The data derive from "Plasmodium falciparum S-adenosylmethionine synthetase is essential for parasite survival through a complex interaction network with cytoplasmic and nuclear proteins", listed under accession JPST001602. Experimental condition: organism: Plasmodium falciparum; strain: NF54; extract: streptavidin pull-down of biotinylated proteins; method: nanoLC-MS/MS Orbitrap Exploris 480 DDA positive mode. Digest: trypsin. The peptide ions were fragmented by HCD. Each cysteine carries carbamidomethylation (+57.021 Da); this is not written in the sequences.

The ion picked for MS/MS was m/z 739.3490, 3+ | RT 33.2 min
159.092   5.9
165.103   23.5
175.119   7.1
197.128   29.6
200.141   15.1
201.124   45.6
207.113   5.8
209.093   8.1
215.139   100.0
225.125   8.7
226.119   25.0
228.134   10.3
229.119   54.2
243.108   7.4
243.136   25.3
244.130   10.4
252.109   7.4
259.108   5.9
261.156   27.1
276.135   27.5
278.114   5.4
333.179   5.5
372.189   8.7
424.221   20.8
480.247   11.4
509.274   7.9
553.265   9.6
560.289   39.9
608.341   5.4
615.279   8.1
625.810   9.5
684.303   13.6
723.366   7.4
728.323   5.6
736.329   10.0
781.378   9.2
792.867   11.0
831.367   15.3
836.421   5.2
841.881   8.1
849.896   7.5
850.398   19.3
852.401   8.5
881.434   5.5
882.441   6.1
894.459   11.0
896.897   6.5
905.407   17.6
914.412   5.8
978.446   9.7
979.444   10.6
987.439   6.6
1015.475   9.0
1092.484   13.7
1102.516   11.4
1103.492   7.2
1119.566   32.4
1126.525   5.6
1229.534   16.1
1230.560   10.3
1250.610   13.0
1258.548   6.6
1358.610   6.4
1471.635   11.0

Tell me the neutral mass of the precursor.
Neutral mass: 2215.025 Da; formula: (m/z − 1.00728) × 3.

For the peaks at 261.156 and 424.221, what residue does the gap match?
gap=163.065; residue=tyrosine (Y); residue mass=163.063

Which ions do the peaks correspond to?
a2 215.139 | b2-H2O 225.125 | b2 243.136 | y2-NH3 244.130 | y2 261.156 | b3-H2O 372.189 | y3 424.221 | y4 553.265 | y9++ 615.279 | y5 684.303 | y11++ 736.329 | y12++ 792.867 | y6 831.367 | y13++ 849.896 | b14++ 896.897 | y14-NH3++ 905.407 | y7 978.446 | y7 13C 979.444 | y15++ 987.439 | y8 1092.484 | y9 1229.534 | y11 1471.635

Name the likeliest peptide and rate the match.
EIFQNINQHNFFMEYNK (99%)
Looks chimeric with: VEMPQLDQYLDK, charge 2, m/z 739.86; its peaks: b2 229.119 | y6 781.378 | y7 894.459 | y9 1119.566 | y10 1250.610